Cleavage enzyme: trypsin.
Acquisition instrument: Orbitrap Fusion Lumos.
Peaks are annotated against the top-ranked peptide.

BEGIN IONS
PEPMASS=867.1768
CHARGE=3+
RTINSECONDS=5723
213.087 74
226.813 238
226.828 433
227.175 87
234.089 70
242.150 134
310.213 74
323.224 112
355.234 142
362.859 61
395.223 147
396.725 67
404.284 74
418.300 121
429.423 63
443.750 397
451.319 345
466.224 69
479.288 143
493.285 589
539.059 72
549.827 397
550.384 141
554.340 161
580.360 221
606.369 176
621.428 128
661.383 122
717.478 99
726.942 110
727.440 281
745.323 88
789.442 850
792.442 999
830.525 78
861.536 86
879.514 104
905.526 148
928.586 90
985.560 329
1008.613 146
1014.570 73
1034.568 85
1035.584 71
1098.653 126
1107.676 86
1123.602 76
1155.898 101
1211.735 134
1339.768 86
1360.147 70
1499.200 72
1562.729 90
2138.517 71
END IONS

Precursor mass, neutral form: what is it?
It comes to 2598.509 Da, via (m/z − 1.00728) × 3.

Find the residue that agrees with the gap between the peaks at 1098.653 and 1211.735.
A gap of 113.082 fits leucine or isoleucine (L/I), residue mass 113.084.

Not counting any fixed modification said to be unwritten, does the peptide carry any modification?
The answer is yes: a TMTpro tag on the N-terminus and a TMTpro tag on K18.

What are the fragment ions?
451.32,y1 +K[TMTpro]
580.36,y2 +E
792.44,y4 +PD
396.73,y4^2+
905.53,y5 +I
1034.57,y6 +E
418.30,b1 +[TMTpro]-L
661.38,b4 +GAD
789.44,b5 +Q
985.56,b7 +PV
1098.65,b8 +I
1211.74,b9 +L
310.21,internal PVI
355.23,internal ILQ

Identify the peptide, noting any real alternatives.
[TMTpro]-LGADQPVILQLLEIPDEK[TMTpro] (0.99)

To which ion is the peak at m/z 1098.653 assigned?
The peak at m/z 1098.653 is assigned to b8, which represents the first 8 residues (LGADQPVI), charge 1+.

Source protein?
Malate dehydrogenase (mdh, P61973), residues 30 to 47.

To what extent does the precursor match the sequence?
With a calculated m/z of 867.1783, the error comes to -1.7 ppm.

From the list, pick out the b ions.
b1, b4, b5, b7, b8 and b9.